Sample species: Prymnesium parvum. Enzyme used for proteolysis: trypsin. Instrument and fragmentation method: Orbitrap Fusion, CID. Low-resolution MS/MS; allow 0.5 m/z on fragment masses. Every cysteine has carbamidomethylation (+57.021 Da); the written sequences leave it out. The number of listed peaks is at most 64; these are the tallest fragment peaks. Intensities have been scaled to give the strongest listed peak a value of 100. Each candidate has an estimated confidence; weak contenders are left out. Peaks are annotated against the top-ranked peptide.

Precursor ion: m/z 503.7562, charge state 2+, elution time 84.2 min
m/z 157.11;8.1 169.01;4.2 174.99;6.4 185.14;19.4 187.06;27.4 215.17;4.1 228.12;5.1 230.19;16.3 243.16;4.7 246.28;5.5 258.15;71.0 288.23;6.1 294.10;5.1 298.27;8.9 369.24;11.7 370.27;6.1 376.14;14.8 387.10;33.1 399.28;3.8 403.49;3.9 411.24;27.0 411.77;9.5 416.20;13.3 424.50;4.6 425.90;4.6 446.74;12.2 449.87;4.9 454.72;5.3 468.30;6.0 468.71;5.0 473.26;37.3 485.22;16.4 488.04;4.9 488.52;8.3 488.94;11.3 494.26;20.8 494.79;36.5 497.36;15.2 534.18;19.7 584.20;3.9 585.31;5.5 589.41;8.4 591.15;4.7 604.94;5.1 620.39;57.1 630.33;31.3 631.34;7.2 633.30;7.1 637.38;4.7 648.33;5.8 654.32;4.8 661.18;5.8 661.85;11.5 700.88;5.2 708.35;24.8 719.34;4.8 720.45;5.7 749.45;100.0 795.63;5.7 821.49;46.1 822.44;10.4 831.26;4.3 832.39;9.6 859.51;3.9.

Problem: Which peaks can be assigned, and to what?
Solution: 174.99 = y1 | 288.23 = y2 | 416.20 = y4 | 473.26 = y5 | 620.39 = y6 | 749.45 = y7 | 468.30 = y8++ | 258.15 = b2 | 387.10 = b3 | 534.18 = b4 | 591.15 = b5 | 648.33 = b6 | 719.34 = b7 | 832.39 = b8 | 157.11 = y1-H2O | 399.28 = y4-NH3 | 369.24 = b3-H2O | 630.33 = b6-H2O | 230.19 = a2 | 494.79 = p-H2O++ | 631.34 = b6-H2O 13C

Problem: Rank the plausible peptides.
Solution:
  AWEFGGALR (99%)

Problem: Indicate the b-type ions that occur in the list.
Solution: b2, b3, b4, b5, b6, b7 and b8.

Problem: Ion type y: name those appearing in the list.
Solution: y1, y2, y4, y5, y6, y7 and y8.

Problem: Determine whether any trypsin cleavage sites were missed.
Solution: No missed sites.

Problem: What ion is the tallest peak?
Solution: The ion y7 gives the peak at m/z 749.45; it corresponds to the last 7 residues (EFGGALR), charge 1+.